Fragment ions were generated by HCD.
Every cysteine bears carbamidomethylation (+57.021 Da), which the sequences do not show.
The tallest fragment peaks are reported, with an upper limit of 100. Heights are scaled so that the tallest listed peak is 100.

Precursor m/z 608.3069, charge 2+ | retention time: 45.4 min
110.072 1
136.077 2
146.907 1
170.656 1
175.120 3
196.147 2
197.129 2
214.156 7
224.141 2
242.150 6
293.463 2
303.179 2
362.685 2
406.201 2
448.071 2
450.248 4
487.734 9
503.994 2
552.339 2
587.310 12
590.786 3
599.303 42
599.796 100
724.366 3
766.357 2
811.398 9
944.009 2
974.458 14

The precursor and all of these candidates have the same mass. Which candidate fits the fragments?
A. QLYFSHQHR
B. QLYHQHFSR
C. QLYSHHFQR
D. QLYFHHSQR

The answer is C, QLYSHHFQR.

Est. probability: 99%
Explained peaks:
- H immonium, 110.072
- Y immonium, 136.077
- y1, 175.120
- a2, 214.156
- b2-H2O, 224.141
- b2, 242.150
- y2, 303.179
- y5^2, 362.685
- y6^2, 406.201
- y3, 450.248
- y7^2, 487.734
- y4, 587.310
- precursor-H2O^2, 599.303
- precursor-NH3^2, 599.796
- y5, 724.366
- b6, 766.357
- y6, 811.398
- y7, 974.458